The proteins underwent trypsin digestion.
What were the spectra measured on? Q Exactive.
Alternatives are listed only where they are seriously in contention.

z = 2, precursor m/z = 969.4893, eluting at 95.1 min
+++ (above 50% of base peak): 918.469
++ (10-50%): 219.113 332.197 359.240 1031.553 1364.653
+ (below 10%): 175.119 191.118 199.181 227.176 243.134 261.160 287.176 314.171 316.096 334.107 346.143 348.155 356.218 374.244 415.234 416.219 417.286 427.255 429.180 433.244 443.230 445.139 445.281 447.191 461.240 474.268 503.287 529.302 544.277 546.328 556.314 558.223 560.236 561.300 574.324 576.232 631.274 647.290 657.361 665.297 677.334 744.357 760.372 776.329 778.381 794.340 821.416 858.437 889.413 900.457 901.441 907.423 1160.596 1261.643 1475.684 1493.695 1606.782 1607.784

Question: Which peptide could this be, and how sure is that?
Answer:
- AFLLECTELPPYSDAIR | 99%

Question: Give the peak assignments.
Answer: [(175.119, "y1"), (359.240, "y3"), (474.268, "y4"), (561.300, "y5"), (821.416, "y7"), (918.469, "y8"), (1031.553, "y9"), (1160.596, "y10"), (1261.643, "y11"), (1364.653, "y12"), (1493.695, "y13"), (1606.782, "y14"), (219.113, "b2"), (332.197, "b3"), (445.281, "b4"), (574.324, "b5"), (677.334, "b6"), (778.381, "b7"), (907.423, "b8"), (544.277, "y5-NH3"), (900.457, "y8-H2O"), (901.441, "y8-NH3"), (1475.684, "y13-H2O"), (556.314, "b5-H2O"), (760.372, "b7-H2O"), (889.413, "b8-H2O"), (191.118, "a2"), (417.286, "a4"), (546.328, "a5"), (199.181, "LL-CO internal"), (227.176, "LL internal"), (243.134, "LE internal"), (261.160, "FL internal"), (316.096, "ECT-H2O internal"), (334.107, "ECT internal"), (346.143, "LEC internal"), (348.155, "PYS internal"), (356.218, "LLE internal"), (374.244, "FLL internal"), (447.191, "LECT internal"), (503.287, "FLLE internal"), (560.236, "PPYSD internal"), (631.274, "PPYSDA internal"), (1607.784, "y14 isotope")]

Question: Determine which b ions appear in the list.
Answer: b2, b3, b4, b5, b6, b7 and b8.